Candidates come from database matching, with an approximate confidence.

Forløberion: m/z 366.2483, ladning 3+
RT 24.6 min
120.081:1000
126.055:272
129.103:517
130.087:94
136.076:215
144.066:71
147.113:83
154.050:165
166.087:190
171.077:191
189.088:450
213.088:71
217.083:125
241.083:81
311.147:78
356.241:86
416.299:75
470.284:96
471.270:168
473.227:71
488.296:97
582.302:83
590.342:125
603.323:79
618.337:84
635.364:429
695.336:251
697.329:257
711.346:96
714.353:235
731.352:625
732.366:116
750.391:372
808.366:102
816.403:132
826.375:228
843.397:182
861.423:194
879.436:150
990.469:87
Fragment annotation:
- 129.10: y1-H2O
- 130.09: y1-NH3
- 147.11: y1
- 416.30: y3
Peptide call: RLKSPVLRK (0.90)
Chemical formula: C49H93N17O11 | Monoisotopic mass: 1095.7240 Da | Cleavages seen: 2 of 8 | Protein match: Synaptotagmin-like protein 3 (SYTL3, Q4VX76) | Protein positions: 517-525 | Organism: Homo sapiens | Neutral mass: 1095.723 Da | Order not shown by the fragments: R1-V6, L7-R8

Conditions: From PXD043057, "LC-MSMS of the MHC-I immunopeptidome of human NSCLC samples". Sample: Homo sapiens. Recorded for this sample: material: lung tumor tissue; clinical group: non-small cell lung carcinoma; extract: MHC class I immunoprecipitation (W6/32), eluted peptides. The peptides went into the measurement without being digested by a protease. Acquired on orbitrap.